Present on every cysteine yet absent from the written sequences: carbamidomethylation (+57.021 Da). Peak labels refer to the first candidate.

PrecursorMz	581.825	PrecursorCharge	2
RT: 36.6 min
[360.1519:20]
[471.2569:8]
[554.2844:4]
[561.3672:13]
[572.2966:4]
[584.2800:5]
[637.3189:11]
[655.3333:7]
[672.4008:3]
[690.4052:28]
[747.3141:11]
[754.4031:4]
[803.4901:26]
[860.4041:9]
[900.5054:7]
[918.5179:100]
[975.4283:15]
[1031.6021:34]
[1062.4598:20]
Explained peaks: 561.3672 (y5), 690.4052 (y6), 803.4901 (y7), 918.5179 (y8), 1031.6021 (y9), 672.4008 (y6-H2O), 900.5054 (y8-H2O), 584.2800 (b5-H2O)
Best match: MLDIELTTVK
Conf.: 0.99
PTMs: none
Molecular formula: C51H91N11O17S
Explained intensity: 65%
Observed mass: 1161.635 Da

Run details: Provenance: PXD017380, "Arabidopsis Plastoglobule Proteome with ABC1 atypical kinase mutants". This one is from Arabidopsis thaliana. The sample: strain: Col-0; time: 2.5 weeks growth; medium: soil, 16 hour photoperiod. Enzyme used for proteolysis: trypsin. Measurements were performed with Q Exactive as the instrument.